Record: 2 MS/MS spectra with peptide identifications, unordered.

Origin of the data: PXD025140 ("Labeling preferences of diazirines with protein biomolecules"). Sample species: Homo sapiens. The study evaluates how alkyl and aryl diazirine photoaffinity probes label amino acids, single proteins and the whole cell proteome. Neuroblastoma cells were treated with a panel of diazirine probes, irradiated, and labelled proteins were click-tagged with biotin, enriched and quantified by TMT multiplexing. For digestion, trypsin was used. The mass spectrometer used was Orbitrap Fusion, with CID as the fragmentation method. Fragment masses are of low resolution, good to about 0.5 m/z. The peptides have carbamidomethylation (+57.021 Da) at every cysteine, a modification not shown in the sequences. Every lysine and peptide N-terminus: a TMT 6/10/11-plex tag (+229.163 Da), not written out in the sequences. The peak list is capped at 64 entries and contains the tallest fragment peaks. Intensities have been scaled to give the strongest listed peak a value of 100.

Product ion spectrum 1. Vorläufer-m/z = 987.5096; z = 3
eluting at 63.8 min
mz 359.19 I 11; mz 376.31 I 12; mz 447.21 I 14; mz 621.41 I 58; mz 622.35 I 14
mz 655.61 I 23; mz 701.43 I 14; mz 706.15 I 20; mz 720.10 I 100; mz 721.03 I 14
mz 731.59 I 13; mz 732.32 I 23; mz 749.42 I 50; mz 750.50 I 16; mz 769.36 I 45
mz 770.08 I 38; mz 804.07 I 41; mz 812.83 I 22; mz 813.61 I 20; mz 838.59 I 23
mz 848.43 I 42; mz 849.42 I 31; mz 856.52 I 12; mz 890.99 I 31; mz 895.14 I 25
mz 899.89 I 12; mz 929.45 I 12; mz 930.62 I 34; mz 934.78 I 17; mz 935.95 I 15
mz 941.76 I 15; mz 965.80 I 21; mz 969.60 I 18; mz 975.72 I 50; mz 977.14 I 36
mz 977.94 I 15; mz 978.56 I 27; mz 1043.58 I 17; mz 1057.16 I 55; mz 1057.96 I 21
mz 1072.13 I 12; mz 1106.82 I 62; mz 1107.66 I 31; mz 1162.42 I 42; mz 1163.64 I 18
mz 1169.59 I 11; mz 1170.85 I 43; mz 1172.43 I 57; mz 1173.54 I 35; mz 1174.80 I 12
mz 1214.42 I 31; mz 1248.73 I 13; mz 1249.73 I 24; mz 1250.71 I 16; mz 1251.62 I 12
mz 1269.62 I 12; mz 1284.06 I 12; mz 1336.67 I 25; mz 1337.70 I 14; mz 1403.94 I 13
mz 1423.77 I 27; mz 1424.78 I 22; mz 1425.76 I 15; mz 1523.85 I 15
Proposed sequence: ETQITQIEHEVSSSGQEVQSSAK
ID confidence: 99%
Elemental formula: C118[13C]8H208N32[15N]2O47 | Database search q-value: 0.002
Peaks accounted for:
| m/z | ion |
|---|---|
| 359.19 | b(1) |
| 376.31 | y(1) |
| 447.21 | y(2) |
| 621.41 | y(4) |
| 622.35 | y(4) iso1 |
| 655.61 | b(9)^2 |
| 701.43 | b(4) |
| 720.10 | b(10)^2 |
| 732.32 | y(5)-NH3 |
| 749.42 | y(5) |
| 750.50 | y(5) iso1 |
| 769.36 | b(11)^2 |
| 804.07 | b(12)-H2O^2 |
| 812.83 | b(12)^2 |
| 848.43 | y(6) |
| 856.52 | b(13)^2 |
| 890.99 | b(14)-H2O^2 |
| 895.14 | y(15)^2 |
| 899.89 | b(14)^2 |
| 930.62 | b(6) |
| 1043.58 | b(7) |
| 1057.16 | b(17)^2 |
| 1106.82 | b(18)^2 |
| 1162.42 | y(9) |
| 1170.85 | b(19)^2 |
| 1172.43 | b(8) |
| 1173.54 | b(8) iso1 |
| 1214.42 | b(20)^2 |
| 1248.73 | b(21)-H2O^2 |
| 1249.73 | y(10) |
| 1250.71 | y(10) iso1 |
| 1336.67 | y(11) |
| 1337.70 | y(11) iso1 |
| 1423.77 | y(12) |
| 1424.78 | y(12) iso1 |

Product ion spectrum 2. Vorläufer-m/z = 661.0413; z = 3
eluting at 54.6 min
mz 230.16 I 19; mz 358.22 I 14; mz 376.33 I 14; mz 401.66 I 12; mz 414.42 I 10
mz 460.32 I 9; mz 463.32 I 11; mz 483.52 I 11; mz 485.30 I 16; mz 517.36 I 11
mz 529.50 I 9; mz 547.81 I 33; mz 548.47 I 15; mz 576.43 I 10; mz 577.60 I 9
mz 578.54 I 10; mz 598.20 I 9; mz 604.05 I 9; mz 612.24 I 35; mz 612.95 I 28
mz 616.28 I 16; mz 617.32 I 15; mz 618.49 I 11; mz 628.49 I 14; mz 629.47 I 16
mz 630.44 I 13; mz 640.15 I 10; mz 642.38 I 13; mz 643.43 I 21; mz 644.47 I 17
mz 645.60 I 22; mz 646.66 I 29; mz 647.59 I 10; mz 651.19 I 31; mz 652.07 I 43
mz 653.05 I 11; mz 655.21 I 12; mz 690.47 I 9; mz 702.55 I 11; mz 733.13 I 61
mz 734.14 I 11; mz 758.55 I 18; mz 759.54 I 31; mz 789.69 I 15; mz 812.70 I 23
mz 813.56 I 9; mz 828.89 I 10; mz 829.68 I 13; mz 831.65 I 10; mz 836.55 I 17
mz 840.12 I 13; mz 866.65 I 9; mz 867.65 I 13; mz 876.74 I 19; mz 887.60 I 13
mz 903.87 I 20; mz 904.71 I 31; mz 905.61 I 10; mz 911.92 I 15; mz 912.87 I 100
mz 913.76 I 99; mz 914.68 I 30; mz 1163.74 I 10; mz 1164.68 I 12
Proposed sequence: QSKYEELQITAGR
ID confidence: 99%
Elemental formula: C81[13C]8H147N21[15N]2O27 | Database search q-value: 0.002
Peaks accounted for:
| m/z | ion |
|---|---|
| 358.22 | b(1) |
| 483.52 | b(4)^2 |
| 517.36 | y(5) |
| 547.81 | b(5)^2 |
| 612.24 | b(6)^2 |
| 655.21 | parent-H2O^3 |
| 733.13 | b(8)^2 |
| 758.55 | y(7) |
| 789.69 | b(9)^2 |
| 812.70 | y(12)^2 |
| 840.12 | b(10)^2 |
| 866.65 | b(11)-H2O^2 |
| 887.60 | y(8) |
| 903.87 | b(12)^2 |